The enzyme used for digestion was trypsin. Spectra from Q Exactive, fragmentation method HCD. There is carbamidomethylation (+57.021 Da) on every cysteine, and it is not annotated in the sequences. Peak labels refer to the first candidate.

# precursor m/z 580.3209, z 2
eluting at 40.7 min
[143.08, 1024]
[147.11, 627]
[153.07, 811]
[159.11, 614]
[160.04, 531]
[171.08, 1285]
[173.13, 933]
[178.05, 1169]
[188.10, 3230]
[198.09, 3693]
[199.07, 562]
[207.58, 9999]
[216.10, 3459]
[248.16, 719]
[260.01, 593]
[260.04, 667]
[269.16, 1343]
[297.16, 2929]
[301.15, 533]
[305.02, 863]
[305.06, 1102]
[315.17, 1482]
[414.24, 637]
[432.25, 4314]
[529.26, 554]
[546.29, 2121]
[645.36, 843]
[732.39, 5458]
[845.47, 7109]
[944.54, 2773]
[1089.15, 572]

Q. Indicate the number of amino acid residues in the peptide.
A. 11 amino acid residues.

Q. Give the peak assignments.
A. 147.11 [y1 +K], 248.16 [y2 +T], 432.25 [y4 +PS], 546.29 [y5 +N], 645.36 [y6 +V], 732.39 [y7 +S], 845.47 [y8 +I], 944.54 [y9 +V], 216.10 [b2 +NT], 315.17 [b3 +V], 529.26 [y5-17], 198.09 [b2-18], 199.07 [b2-17], 297.16 [b3-18], 188.10 [a2], 301.15 [SVN internal]

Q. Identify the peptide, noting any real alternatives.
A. NTVISVNPSTK (0.99)

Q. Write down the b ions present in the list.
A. b2 and b3.